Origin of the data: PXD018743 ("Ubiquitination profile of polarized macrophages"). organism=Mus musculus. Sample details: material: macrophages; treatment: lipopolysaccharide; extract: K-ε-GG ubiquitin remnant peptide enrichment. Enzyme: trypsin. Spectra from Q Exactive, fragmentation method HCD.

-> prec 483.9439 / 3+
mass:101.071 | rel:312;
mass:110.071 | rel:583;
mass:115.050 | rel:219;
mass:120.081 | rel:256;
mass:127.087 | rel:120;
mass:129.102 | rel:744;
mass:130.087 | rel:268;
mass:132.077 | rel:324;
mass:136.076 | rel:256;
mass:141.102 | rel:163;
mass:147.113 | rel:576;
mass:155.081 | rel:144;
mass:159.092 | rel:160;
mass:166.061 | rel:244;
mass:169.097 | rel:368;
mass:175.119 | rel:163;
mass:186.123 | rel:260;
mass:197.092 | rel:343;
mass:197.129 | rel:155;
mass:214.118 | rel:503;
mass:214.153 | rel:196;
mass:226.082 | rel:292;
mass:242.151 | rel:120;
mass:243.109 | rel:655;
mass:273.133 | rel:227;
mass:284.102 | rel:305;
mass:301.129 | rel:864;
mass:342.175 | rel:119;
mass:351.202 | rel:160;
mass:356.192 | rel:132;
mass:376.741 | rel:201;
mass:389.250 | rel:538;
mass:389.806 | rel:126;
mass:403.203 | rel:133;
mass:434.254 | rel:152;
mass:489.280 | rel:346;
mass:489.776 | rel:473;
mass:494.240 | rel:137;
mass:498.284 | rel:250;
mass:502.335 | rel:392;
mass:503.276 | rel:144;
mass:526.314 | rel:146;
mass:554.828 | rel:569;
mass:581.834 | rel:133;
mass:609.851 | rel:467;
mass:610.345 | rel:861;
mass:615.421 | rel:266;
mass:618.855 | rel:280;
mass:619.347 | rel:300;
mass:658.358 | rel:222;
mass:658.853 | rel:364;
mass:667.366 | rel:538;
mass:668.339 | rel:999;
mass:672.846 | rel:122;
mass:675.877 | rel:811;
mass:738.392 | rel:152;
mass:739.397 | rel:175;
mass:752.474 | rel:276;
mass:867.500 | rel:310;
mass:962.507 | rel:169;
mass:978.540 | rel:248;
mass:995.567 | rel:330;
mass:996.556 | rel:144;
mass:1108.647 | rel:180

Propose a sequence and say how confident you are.
VNQIQDHLLK(gg)K [secure, 99%]

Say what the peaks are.
101.071 is immonium Q, 110.071 is immonium H, 129.102 is y1-H2O, 130.087 is y1-NH3, 147.113 is y1, 186.123 is a2, 197.092 is b2-NH3, 214.118 is b2, 214.153 is int(QI-CO), 242.151 is int(QI), 243.109 is int(NQ), 342.175 is b3, 356.192 is int(NQI), 376.741 is y5^2, 389.250 is y2, 434.254 is y6^2, 489.280 is y7-H2O^2, 489.776 is y7-NH3^2, 498.284 is y7^2, 502.335 is y3, 554.828 is y8^2, 609.851 is y9-H2O^2, 610.345 is y9-NH3^2, 615.421 is y4, 618.855 is y9^2, 667.366 is y10-NH3^2, 675.877 is y10^2, 752.474 is y5, 867.500 is y6, 978.540 is y7-NH3, 995.567 is y7, 1108.647 is y8